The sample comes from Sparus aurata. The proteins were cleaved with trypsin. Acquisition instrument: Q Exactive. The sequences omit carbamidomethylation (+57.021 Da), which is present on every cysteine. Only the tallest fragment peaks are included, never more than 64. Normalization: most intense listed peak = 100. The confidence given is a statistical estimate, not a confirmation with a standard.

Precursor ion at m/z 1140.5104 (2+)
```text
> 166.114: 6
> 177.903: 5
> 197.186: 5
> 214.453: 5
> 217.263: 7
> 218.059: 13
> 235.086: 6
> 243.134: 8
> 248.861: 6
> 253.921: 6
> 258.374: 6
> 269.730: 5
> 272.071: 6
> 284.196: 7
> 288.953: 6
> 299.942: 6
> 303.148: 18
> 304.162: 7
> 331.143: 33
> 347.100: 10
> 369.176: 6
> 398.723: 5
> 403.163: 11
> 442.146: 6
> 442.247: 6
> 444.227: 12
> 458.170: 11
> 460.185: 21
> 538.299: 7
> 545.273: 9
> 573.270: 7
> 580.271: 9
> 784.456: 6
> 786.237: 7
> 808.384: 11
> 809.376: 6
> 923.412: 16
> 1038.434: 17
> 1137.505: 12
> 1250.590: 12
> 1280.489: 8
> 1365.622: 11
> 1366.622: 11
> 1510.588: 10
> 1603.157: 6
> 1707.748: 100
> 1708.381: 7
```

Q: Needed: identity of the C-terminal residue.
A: Arginine [R].

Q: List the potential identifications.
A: LECGIPNMDIVDDEVFEER [99%]

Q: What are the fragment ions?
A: CG internal (218.059); b2 (243.134); y2 (304.162); CGI internal (331.143); ECG internal (347.100); b3 (403.163); PNMD internal (458.170); b4 (460.185); a5 (545.273); b5 (573.270); y4 (580.271); y6 (808.384); y7 (923.412); y8 (1038.434); y9 (1137.505); y10 (1250.590); y11 (1365.622); y11 isotope (1366.622); y14 (1707.748)

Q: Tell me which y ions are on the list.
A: y2, y4, y6, y7, y8, y9, y10, y11 and y14.

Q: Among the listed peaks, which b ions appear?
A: b2, b3, b4 and b5.

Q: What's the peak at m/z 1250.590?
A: m/z 1250.590 is assigned as y10, that is, the last 10 residues (IVDDEVFEER), charge 1+.

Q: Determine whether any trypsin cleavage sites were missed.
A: No site was missed.